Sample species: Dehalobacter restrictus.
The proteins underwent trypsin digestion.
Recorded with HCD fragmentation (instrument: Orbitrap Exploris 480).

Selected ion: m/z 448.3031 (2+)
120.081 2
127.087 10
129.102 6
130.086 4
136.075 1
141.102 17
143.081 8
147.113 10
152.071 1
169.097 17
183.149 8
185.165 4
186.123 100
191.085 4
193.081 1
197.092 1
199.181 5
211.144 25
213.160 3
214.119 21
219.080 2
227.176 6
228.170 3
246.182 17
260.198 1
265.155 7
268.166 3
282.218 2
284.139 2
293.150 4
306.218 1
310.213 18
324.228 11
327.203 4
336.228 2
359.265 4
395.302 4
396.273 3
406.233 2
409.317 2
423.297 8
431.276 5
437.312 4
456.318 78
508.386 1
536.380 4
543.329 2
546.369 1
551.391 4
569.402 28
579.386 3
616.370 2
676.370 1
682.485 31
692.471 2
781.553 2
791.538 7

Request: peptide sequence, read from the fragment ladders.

The precursor's neutral mass is 894.592 Da, given m/z 448.3031 and charge 2+.

y-ion ladder, read starting at the C-terminus, from H2O plus a proton (19.018):
y1 147.113: +128.095 = K
y2 246.182: +99.069 = V
y3 359.265: +113.083 = L/I
y4 456.318: +97.053 = P
y5 569.402: +113.084 = L/I
y6 682.485: +113.083 = L/I
y7 781.553: +99.068 = V
From the end of the y ladder to the whole peptide (MH+): 114.05 = N

b series, reading in from the N-terminus, initial value a proton (1.007):
b2 214.119: +213.112 = a gap that could be G + R, or N + V
b3 327.203: +113.084 = L/I

With a calculated mass of 894.590 Da, NVILPLVK is the matched peptide. The steps do not tell L from I, so the letters chosen there are not shown by the ladders.

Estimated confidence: 99%
Identified fragments: {"147.113": "y1", "246.182": "y2", "359.265": "y3", "456.318": "y4", "569.402": "y5", "682.485": "y6", "781.553": "y7", "214.119": "b2", "327.203": "b3", "129.102": "y1-H2O", "130.086": "y1-NH3", "228.170": "y2-H2O", "197.092": "b2-NH3", "186.123": "a2", "183.149": "int LP-CO", "185.165": "int VI-CO", "199.181": "int IL-CO", "211.144": "int LP", "213.160": "int VI", "227.176": "int IL", "310.213": "int PLV", "324.228": "int ILP", "423.297": "int VILP", "437.312": "int ILPL"}